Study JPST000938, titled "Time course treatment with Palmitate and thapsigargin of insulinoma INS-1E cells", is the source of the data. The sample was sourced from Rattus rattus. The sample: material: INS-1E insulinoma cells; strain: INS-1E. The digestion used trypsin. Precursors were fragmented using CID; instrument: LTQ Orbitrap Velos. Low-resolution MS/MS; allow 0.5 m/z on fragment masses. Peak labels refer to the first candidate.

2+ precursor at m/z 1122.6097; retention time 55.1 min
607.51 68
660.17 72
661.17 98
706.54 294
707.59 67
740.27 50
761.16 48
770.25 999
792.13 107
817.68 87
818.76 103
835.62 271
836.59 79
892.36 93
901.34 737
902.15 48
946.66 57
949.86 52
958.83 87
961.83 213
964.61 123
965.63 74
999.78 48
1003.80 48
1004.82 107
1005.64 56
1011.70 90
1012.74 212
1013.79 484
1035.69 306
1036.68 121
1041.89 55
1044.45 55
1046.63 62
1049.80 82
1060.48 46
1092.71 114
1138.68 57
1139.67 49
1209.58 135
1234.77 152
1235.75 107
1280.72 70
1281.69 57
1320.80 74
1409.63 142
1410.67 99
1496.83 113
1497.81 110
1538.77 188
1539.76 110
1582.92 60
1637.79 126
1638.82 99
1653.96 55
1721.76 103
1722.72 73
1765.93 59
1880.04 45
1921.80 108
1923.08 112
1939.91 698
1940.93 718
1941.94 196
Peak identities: [(607.51, "y2"), (706.54, "y3"), (707.59, "y3 isotope"), (770.25, "y8++"), (835.62, "y4"), (836.59, "y4 isotope"), (901.34, "y10++"), (946.66, "y5-H2O"), (958.83, "y11++"), (964.61, "y5"), (965.63, "y5 isotope"), (1035.69, "y6"), (1036.68, "y6 isotope"), (1138.68, "b7"), (1139.67, "b7 isotope"), (1209.58, "b8"), (1280.72, "b9"), (1281.69, "b9 isotope"), (1409.63, "b10"), (1410.67, "b10 isotope"), (1538.77, "b11"), (1539.76, "b11 isotope"), (1637.79, "b12"), (1638.82, "b12 isotope"), (1653.96, "y9")]
Top candidate: (ac)-SQADFDK(itraq8)AAEEVK(itraq8)R
Reliability: secure, 99%
Modifications: acetylation on the N-terminus, an iTRAQ 8-plex tag on K7 and an iTRAQ 8-plex tag on K13 | Elemental formula: C83[13C]14H158N26[15N]2O32 | Error: +1.8 ppm | Bond coverage: 10 of 13 | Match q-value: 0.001 | Neutral mass: 2243.205 Da | Residues whose order the peaks leave open: S1-A3, K13-R14